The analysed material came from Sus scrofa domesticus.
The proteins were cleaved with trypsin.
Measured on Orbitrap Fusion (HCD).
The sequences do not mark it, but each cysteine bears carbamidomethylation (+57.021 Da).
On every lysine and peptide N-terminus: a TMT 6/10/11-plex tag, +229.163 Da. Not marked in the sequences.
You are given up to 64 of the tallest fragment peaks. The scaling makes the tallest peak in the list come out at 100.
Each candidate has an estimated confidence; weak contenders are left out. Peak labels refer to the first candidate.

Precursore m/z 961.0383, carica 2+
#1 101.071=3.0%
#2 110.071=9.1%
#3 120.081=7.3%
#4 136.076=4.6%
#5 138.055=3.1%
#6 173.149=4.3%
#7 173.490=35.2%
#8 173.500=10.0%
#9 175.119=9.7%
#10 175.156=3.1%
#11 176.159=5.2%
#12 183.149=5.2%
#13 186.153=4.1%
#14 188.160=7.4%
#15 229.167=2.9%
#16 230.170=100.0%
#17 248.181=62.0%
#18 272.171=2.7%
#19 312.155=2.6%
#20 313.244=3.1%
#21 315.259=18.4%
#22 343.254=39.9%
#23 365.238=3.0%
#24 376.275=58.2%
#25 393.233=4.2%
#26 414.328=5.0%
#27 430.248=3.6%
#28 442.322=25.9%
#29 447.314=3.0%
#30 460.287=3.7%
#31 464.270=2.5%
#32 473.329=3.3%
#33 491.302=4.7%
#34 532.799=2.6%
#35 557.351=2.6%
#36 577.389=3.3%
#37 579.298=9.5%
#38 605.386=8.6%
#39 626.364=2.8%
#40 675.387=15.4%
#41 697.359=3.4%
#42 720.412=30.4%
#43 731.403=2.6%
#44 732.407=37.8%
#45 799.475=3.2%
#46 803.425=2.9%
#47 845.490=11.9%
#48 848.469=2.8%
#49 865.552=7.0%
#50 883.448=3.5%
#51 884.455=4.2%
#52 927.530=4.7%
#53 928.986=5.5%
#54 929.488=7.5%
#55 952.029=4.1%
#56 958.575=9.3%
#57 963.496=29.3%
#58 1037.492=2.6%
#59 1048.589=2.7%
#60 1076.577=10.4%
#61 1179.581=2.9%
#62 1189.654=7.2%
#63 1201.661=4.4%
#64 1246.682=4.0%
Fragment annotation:
  376.275 y_1
  491.302 y_2
  675.387 y_4
  732.407 y_5
  845.490 y_6
  958.575 y_7
  1201.661 y_9
  343.254 b_1
  442.322 b_2
  605.386 b_3
  720.412 b_4
  848.469 b_5
  963.496 b_6
  1076.577 b_7
  1189.654 b_8
  1246.682 b_9
  315.259 a_1
  414.328 a_2
  577.389 a_3
  1048.589 a_7
  952.029 parent-H2O^2+
  101.071 imm(Q)
  136.076 imm(Y)
  230.170 intact tag
Possible identities:
1. LVYDQDLLGPSDK (almost certain, 99%)
Modifications: only the fixed ones | Elemental formula: C81[13C]8H143N17[15N]2O27 | Mass error: +0.6 ppm | Matched intensity: 62% | Bond coverage: 11 of 12 | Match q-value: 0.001 | Measured neutral mass: 1920.062 Da | Cleavage: one end was not made by the enzyme | Order not fixed by the main ion series: P10-S11